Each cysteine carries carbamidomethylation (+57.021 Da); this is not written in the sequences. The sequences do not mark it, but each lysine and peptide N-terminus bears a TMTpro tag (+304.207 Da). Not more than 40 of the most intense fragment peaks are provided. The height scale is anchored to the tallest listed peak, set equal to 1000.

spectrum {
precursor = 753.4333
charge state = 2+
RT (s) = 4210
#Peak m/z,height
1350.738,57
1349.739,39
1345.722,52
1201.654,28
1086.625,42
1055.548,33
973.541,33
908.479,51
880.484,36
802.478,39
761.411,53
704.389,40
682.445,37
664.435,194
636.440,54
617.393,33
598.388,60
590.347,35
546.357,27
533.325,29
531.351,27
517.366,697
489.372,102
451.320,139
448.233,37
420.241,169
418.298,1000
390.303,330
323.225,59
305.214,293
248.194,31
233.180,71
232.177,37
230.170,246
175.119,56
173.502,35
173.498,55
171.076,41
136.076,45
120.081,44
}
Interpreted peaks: 451.320 = y(1) +K, 598.388 = y(2) +F, 802.478 = y(4) +GF, 973.541 = y(6) +GN, 1086.625 = y(7) +L, 420.241 = b(1) +D, 533.325 = b(2) +L, 590.347 = b(3) +G, 704.389 = b(4) +N, 761.411 = b(5) +G, 908.479 = b(6) +F, 1055.548 = b(7) +F, 880.484 = a(6), 120.081 = immonium F, 305.214 = whole tag
Putative IDs: {"DLGNGFFK": "99%"}
Modified residues: only the fixed ones; Molecular formula: C58[13C]14H110N12[15N]4O18; Monoisotopic mass: 1504.8535 Da; Precursor mass error: -1.0 ppm; Share of listed intensity explained: 24%; Backbone bonds with an ion: 7 of 7; Precursor neutral mass: 1504.852 Da; Residues whose order the peaks leave open: none

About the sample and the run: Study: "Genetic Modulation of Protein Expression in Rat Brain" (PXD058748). This sample is of Rattus norvegicus origin. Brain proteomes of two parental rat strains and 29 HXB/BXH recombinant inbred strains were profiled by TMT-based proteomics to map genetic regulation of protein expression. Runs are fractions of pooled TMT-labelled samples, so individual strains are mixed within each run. Conditions of this sample: material: whole brain. Protease used: trypsin. For these measurements the instrument was Orbitrap Fusion and fragmentation was done by HCD.